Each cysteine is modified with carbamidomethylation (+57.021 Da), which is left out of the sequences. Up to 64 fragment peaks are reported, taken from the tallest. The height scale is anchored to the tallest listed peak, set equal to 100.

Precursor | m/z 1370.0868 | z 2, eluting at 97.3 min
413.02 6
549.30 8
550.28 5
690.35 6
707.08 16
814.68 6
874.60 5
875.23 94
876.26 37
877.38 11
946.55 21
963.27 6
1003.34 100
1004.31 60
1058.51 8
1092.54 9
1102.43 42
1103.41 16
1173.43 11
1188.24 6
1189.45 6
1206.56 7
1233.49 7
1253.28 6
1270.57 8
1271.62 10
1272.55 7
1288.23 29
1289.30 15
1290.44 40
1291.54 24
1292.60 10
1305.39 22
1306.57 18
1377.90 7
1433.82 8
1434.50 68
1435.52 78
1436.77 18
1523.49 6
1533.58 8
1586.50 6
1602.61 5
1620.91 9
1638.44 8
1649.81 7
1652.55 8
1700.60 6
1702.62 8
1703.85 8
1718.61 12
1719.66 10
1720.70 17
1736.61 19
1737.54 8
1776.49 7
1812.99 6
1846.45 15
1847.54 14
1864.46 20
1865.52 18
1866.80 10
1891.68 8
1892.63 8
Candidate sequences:
1) NVGSFDNNDENVGSGMVGAPACGD(-h2o)VM(ox)K (probable, 85%)
PTMs: dehydration on D24 and oxidation on M26
Elemental formula: C110H171N33O43S3
Calculated mass: 2738.1371 Da
Precursor mass error: +8.0 ppm
Bonds covered: 10 of 26
Precursor neutral mass: 2738.159 Da
Annotated peaks:
- y6, 707.08
- y8, 875.23
- y8 iso1, 876.26
- y19^2, 946.55
- b9, 963.27
- y10, 1003.34
- y10 iso1, 1004.31
- y11, 1102.43
- y11 iso1, 1103.41
- b11-18, 1188.24
- b11-17, 1189.45
- y12, 1233.49
- y13, 1290.44
- y13 iso1, 1291.54
- b12, 1305.39
- b12 iso1, 1306.57
- y15, 1434.50
- y16, 1533.58
- b17-18, 1718.61
- b17-18 iso1, 1719.66
- b17, 1736.61
- b17 iso1, 1737.54
- y19, 1891.68
- y19 iso1, 1892.63

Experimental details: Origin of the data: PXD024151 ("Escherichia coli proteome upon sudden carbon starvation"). Biological source: Escherichia coli. Sample conditions: material: cells. The digestion used trypsin. Tandem mass spectra were obtained on LTQ Orbitrap Elite by means of CID fragmentation. Low-resolution MS/MS; allow 0.5 m/z on fragment masses.